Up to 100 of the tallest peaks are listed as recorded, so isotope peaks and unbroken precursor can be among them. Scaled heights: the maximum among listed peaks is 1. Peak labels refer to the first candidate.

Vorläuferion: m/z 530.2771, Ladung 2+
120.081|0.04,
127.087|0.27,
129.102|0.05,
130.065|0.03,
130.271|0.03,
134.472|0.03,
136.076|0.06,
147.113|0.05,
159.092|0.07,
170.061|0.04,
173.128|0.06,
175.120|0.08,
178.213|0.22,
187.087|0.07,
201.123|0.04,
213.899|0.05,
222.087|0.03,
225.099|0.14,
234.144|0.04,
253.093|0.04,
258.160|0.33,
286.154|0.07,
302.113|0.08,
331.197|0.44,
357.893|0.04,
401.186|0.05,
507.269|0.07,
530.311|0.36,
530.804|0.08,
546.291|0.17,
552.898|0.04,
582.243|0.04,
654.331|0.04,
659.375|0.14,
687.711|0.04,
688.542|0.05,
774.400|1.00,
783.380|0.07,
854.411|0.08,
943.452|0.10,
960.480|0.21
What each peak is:
| m/z | ion |
|---|---|
| 147.113 | y1 +K |
| 234.144 | y2 +S |
| 331.197 | y3 +P |
| 546.291 | y5 +SQ |
| 659.375 | y6 +I |
| 774.400 | y7 +D |
| 960.480 | y8 +W |
| 286.154 | b2 +VW |
| 401.186 | b3 +D |
| 129.102 | y1-H2O |
| 943.452 | y8-NH3 |
| 258.160 | a2 |
| 173.128 | internal IS-CO |
| 201.123 | internal IS |
| 302.113 | internal WD |
| 159.092 | immonium W |
Peptide: VWDISQPSK 99%
Modifications: none | Chemical formula: C48H74N12O15 | Precursor error: -0.0 ppm | Intensity explained: 59%

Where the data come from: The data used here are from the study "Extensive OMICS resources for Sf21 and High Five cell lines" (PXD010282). The study covers Spodoptera frugiperda and Trichoplusia ni. Experimental condition: strain: High Five; material: cells; extract: tryptic peptides, high pH reversed-phase prefractionated; method: MaxQuant Andromeda peak list, HCD FTMS. Protease used: trypsin. Peaks come from MaxQuant's processed lists, in which most multiply charged fragments are given as 1+.